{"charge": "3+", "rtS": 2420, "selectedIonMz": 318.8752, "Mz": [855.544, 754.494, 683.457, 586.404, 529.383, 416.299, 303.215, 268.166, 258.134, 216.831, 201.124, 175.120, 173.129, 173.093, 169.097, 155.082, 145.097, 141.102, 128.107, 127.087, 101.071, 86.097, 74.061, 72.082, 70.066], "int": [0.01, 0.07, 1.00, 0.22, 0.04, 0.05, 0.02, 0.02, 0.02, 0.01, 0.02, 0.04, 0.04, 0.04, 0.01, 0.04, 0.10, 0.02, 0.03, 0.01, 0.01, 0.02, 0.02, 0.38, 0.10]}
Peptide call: VTAPGLIKR, probability 99%
Calculated monoisotopic mass: 953.6022 Da; Error: +1.6 ppm; Explained intensity: 97%; Backbone bonds with an ion: 8 of 8; Protein match: Neurochondrin (NCDN, Q9UBB6); Position in protein: 530-538; Taxon: Homo sapiens; Measured neutral mass: 953.604 Da; Residues whose order the peaks leave open: none
Peak identities:
683.46 → y6
72.08 → Imm-V
586.40 → y5
70.07 → Imm-P
145.10 → int TA-CO
754.49 → y7
416.30 → y3
173.09 → int TA
173.13 → a2
529.38 → y4
155.08 → int PG
175.12 → y1
74.06 → Imm-T
268.17 → int PGL
141.10 → int AP-CO
303.22 → y2
86.10 → Imm-L/I
201.12 → b2
855.54 → y8
169.10 → int AP
127.09 → int PG-CO

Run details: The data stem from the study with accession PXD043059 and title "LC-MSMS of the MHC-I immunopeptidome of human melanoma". Sample organism: Homo sapiens. Sample details: extract: MHC class I immunoprecipitated peptides. Note that the peptides were measured with no protease digestion. MS instrument: orbitrap.